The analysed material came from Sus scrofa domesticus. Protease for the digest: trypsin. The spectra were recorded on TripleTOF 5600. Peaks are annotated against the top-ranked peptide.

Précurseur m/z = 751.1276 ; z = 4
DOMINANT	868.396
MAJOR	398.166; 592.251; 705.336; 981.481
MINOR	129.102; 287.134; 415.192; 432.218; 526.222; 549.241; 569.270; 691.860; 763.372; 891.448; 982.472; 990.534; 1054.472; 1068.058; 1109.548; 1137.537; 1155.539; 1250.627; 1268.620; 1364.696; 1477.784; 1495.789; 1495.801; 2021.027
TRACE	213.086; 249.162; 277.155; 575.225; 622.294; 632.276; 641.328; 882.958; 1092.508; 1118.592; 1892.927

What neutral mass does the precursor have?
(m/z − 1.00728) × 4 = 3000.481 Da.

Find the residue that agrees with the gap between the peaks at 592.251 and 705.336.
The interval measures 113.085 and matches leucine or isoleucine (L/I), residue mass 113.084.

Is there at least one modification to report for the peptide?
Yes, the following: carbamidomethylation on C22.

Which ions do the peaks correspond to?
- 432.22: y3 +QER
- 592.25: y4 +C(cam)
- 705.34: y5 +L
- 868.40: y6 +Y
- 981.48: y7 +I
- 1109.55: y8 +Q
- 990.53: b9
- 1118.59: b10 +Q
- 641.33: b11++ +Y
- 691.86: b12++ +T
- 1495.79: b13 +L
- 882.96: b16++ +PDG
- 1892.93: b17 +Q
- 2021.03: b18 +Q
- 287.13: y2-NH3
- 415.19: y3-NH3
- 575.23: y4-NH3
- 1092.51: y8-NH3
- 1364.70: b12-H2O
- 1477.78: b13-H2O
- 213.09: internal-PD
- 277.16: internal-IY
- 398.17: internal-PDGQ
- 526.22: internal-PDGQQ
- 549.24: internal-PANEH

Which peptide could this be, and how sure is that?
KVPANEHTIQYTLPDGQQIYLC(cam)QER, very high

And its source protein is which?
Actin-like protein 7A (ACTL7A, A0A8D1FNL3), residues 295 to 319.